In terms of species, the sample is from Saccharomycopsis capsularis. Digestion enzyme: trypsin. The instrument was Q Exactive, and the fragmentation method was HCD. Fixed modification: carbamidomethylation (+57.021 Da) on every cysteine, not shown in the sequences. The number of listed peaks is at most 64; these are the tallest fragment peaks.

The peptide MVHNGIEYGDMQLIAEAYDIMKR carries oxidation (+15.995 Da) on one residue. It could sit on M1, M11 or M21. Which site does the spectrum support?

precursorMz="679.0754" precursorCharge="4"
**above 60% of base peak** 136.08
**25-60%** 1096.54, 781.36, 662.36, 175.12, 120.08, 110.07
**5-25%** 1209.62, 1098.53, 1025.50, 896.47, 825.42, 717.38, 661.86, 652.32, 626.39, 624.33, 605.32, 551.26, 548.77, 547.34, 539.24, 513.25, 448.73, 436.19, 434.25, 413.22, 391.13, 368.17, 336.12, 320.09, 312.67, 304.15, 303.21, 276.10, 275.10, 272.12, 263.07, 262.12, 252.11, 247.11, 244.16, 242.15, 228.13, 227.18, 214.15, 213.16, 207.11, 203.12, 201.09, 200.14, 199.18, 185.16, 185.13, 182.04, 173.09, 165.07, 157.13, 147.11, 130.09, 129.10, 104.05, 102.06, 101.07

Judged by b5 at 539.24, b6 at 652.32 and b7 at 781.36, the fit is to M11 and not to M1. M11 fits y5 at 662.36, y7 at 896.47 and y9 at 1096.54; the alternative, M21, fails to. M11 carries the modification: MVHNGIEYGDM[Oxidation]QLIAEAYDIMKR.

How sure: very high, 99%
Annotated peaks:
175.12	y1
303.21	y2
434.25	y3
547.34	y4
662.36	y5
825.42	y6
413.22	y6²⁺
896.47	y7
448.73	y7²⁺
1025.50	y8
513.25	y8²⁺
1096.54	y9
548.77	y9²⁺
1209.62	y10
605.32	y10²⁺
661.86	y11²⁺
368.17	b3
539.24	b5
652.32	b6
781.36	b7
717.38	y12-NH3²⁺
203.12	a2
624.33	a6
157.13	IA-CO internal
173.09	AE-CO internal
185.13	IA internal
199.18	LI-CO internal
201.09	AE internal
214.15	QL-CO internal
227.18	LI internal
242.15	QL internal
252.11	HN internal
263.07	DM[Oxidation] internal
272.12	AEA internal
276.10	M[Oxidation]Q internal
320.09	GDM[Oxidation] internal
336.12	YGD internal
391.13	DM[Oxidation]Q internal
101.07	Q immonium
102.06	E immonium
104.05	M immonium
110.07	H immonium
136.08	Y immonium